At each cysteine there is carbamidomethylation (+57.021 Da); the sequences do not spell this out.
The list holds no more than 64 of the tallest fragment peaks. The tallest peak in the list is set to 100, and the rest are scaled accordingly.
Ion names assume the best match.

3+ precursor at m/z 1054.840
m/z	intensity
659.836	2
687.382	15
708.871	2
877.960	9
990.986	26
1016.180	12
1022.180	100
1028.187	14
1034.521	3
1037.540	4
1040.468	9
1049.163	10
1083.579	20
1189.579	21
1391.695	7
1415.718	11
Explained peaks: 687.382 -> y_7, 877.960 -> y_17++, 1022.180 -> prec-H3PO4+++, 1040.468 -> b_18++, 1049.163 -> prec-NH3+++, 1083.579 -> y_11, 1189.579 -> b_22-H3PO4++
Proposed peptides:
* RGSMNNELLS(ph)PEFGPVRDPLADGVEGLGR [30%]
* RGS(ph)MNNELLSPEFGPVRDPLADGVEGLGR [30%]
* other [40%]
Same sequence; the site is what is uncertain.
Precursor neutral mass: 3161.498 Da

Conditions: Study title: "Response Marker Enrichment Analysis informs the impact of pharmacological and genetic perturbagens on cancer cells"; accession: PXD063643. Sample origin: Homo sapiens. Proteolysis was carried out with trypsin. Mass spectrometer: Q Exactive.